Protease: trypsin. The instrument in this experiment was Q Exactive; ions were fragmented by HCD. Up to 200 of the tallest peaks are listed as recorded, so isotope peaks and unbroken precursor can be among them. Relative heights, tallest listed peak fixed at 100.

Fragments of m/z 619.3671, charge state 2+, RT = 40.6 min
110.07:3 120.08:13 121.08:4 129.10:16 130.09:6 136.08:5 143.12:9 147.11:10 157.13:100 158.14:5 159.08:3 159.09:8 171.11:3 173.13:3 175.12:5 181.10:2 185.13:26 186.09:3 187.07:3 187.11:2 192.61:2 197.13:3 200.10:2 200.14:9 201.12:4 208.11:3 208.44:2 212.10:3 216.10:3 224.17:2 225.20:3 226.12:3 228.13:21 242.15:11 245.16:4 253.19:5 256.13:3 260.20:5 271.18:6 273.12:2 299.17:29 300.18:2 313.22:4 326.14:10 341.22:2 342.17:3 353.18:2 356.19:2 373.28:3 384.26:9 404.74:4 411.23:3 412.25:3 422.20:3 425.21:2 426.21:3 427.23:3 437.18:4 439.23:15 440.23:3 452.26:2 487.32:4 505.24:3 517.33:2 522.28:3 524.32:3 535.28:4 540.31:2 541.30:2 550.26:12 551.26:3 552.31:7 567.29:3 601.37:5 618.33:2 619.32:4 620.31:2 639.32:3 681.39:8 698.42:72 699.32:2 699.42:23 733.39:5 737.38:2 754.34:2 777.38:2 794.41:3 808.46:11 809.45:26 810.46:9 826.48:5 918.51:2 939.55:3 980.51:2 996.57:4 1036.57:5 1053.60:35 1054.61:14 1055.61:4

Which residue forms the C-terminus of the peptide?
That is lysine (K).

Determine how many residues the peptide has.
A total of 12 residues.

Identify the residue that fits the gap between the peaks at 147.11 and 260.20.
gap=113.09; residue=leucine or isoleucine (L/I); residue mass=113.08

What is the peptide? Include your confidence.
AIGGIQPNNLLK
Reliability: 0.99
Close rivals: n/a

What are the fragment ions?
129.10  y1-H2O
130.09  y1-NH3
143.12  IG-CO internal
147.11  y1
157.13  a2
158.14  a2 M+1
171.11  IG internal
185.13  b2
200.14  NL-CO internal
212.10  PN internal
226.12  QP internal
228.13  NL internal
242.15  b3
260.20  y2
271.18  a4
299.17  b4
300.18  b4 M+1
326.14  PNN internal
341.22  NLL internal
342.17  NNL internal
356.19  GGIQ internal
373.28  y3
384.26  a5
412.25  b5
439.23  PNNL internal
440.23  PNNL internal M+1
487.32  y4
540.31  b6
552.31  PNNLL internal
681.39  y6-NH3
698.42  y6
699.42  y6 M+1
733.39  b8-H2O
809.45  y7-NH3
810.46  y7-NH3 M+1
826.48  y7
939.55  y8
1036.57  y10-NH3
1053.60  y10
1054.61  y10 M+1

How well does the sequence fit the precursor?
+0.5 ppm, based on a calculated m/z of 619.3668.

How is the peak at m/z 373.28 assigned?
The peak at m/z 373.28 belongs to y3, i.e. the last 3 residues (LLK), charge 1+.